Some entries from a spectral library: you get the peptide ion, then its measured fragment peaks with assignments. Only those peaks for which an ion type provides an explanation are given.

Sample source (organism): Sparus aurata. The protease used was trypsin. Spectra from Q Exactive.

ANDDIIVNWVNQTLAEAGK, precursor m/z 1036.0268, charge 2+
147.112   10 [y1]
169.059   7 [b2-NH3]
186.086   29 [b2]
201.122   6 [int DI-CO]
204.133   26 [y2]
229.117   12 [int DI]
230.075   17 [int ND]
243.107   7 [int NQ]
275.169   41 [y3]
284.086   7 [b3-NH3]
301.112   20 [b3]
301.127   6 [int NW]
342.200   9 [int DII]
344.141   18 [int DDI]
345.101   30 [int NDD]
386.200   11 [y4-H2O]
398.127   13 [b4-H2O]
399.111   28 [b4-NH3]
400.196   12 [int VNW]
404.211   25 [y4]
416.138   100 [b4]
457.226   11 [int DDII]
458.185   20 [int NDDI]
475.247   42 [y5]
501.226   43 [a5]
511.212   13 [b5-H2O]
512.194   25 [b5-NH3]
529.221   76 [b5]
588.331   25 [y6]
614.309   12 [a6]
625.277   17 [b6-NH3]
642.303   25 [b6]
689.377   29 [y7]
724.343   8 [b7-NH3]
741.371   11 [b7]
800.410   7 [y8-NH3]
817.435   14 [y8]
914.453   7 [y9-NH3]
931.477   65 [y9]
1030.544   51 [y10]
1041.494   9 [b9]
1216.623   43 [y11]
1313.643   11 [y12-NH3]
1330.666   80 [y12]
1412.709   9 [y13-NH3]
1429.732   65 [y13]
1542.816   35 [y14]
Confidence in the match: very high, 98%

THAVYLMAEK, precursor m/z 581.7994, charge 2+
84.045   21 [immonium E-H2O]
84.081   45 [immonium K-NH3]
86.097   100 [immonium L/I]
102.055   25 [immonium E]
104.053   17 [immonium M]
110.071   68 [immonium H]
129.102   56 [y1-H2O]
130.086   24 [y1-NH3]
136.075   21 [immonium Y]
147.112   39 [y1]
211.118   5 [a2]
239.113   33 [b2]
310.149   11 [b3]
347.190   6 [y3]
478.230   5 [y4]
531.276   7 [y9^2]
754.376   6 [y6]
853.438   5 [y7]
924.478   13 [y8]
Confidence in the match: very high, 99%